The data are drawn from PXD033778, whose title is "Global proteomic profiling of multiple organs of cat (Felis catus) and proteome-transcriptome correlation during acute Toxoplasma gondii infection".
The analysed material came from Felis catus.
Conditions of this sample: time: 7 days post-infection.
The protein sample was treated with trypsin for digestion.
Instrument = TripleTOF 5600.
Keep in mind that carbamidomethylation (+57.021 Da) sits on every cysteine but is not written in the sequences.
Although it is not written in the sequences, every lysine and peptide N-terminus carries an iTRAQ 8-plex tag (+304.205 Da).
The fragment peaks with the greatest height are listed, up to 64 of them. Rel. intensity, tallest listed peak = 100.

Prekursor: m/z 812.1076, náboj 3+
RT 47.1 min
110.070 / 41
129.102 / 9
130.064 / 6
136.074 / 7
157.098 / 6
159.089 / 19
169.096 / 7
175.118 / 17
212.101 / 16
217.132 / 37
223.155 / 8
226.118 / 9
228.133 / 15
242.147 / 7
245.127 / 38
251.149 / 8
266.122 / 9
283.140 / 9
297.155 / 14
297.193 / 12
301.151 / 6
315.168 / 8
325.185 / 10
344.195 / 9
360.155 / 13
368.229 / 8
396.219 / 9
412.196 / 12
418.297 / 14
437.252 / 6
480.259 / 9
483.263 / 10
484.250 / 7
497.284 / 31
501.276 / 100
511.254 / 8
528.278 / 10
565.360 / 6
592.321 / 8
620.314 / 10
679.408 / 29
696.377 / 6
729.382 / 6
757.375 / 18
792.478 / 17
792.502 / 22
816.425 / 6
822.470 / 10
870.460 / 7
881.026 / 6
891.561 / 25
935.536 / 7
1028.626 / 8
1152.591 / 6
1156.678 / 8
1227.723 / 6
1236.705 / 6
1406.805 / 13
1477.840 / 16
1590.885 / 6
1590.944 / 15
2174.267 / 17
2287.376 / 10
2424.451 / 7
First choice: LFNLVHQAYEVLSDPQTR
ID confidence: 99%
Mods: only the fixed ones; Theoretical neutral mass: 2433.2959 Da; Precursor mass error: +2.1 ppm; Intensity explained: 35%; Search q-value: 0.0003; Protein: J domain-containing protein (DNAJC11, A0ABI8A345); Location: 58-75; Order taken from the database: Y9-V11, L12-D14, P15-T17
Fragment ions:
501.276 → y4
110.070 → immonium H
679.408 → b3
891.561 → b5
792.502 → b4
175.118 → y1
418.297 → b1
483.263 → y4-H2O
1156.678 → b7
1028.626 → b6
484.250 → y4-NH3
136.074 → immonium Y
1227.723 → b8
816.425 → y7
565.360 → b2